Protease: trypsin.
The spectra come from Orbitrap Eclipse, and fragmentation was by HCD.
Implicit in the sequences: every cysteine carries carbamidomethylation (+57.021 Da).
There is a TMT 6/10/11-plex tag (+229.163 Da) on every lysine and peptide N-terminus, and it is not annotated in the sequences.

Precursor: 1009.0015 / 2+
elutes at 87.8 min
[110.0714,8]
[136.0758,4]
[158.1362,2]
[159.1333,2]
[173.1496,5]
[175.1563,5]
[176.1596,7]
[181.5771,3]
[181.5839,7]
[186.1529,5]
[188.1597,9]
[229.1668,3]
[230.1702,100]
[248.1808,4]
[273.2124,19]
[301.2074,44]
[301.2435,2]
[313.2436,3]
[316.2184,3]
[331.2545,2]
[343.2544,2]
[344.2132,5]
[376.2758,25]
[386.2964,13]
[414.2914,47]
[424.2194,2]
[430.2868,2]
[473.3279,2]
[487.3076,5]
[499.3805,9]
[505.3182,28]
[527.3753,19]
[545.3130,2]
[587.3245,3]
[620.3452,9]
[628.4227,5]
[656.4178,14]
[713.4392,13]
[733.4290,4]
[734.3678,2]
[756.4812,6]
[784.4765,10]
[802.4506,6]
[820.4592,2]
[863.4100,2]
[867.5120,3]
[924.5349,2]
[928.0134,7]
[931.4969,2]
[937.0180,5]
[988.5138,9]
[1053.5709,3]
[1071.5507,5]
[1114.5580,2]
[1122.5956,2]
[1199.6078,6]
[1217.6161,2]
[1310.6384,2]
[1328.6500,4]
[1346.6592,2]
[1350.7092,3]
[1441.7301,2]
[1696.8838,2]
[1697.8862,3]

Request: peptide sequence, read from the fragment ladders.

In neutral form, the 2+ precursor at m/z 1009.0015 has a mass of 2015.988 Da.

y series, read from the C-terminus, beginning at water plus a proton (19.018):
y1 376.2758: +357.2580 = K(+229.16)
y2 505.3182: +129.0424 = E
y3 620.3452: +115.0270 = D
y4 733.4290: +113.0838 = L/I
Taking the last y ion from MH+ leaves 1283.57 = a gap, not read here

b series, N-terminal residue first, counted from a proton (1.007):
b1 301.2074: +300.2001 = A with the terminal +229.16
b2 414.2914: +113.0840 = L/I
b3 527.3753: +113.0839 = L/I
b4 656.4178: +129.0425 = E
b5 713.4392: +57.0214 = G
b6 784.4765: +71.0373 = A

Joining the ladders at b 784.4765 and y 733.4290: 500.10 = a gap, not read here

These singly charged ions give only part of the sequence: ALLEGA[gap 500.10]LDEK. L = Leu or Ile.

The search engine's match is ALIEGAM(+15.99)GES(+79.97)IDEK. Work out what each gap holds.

500.10: M(+15.99)GES(+79.97), 500.098 by calculation
Peptide mass: 2015.989 Da (calculated).

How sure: 99%
Matched peaks: 230.1702 (tag ion), 273.2124 (a1), 301.2074 (b1), 376.2758 (y1), 386.2964 (a2), 414.2914 (b2), 487.3076 (y2-18), 499.3805 (a3), 505.3182 (y2), 527.3753 (b3), 620.3452 (y3), 628.4227 (a4), 656.4178 (b4), 713.4392 (b5), 733.4290 (y4), 756.4812 (a6), 784.4765 (b6), 802.4506 (y5-98), 867.5120 (b7-64), 924.5349 (b8-64), 1053.5709 (b9-64)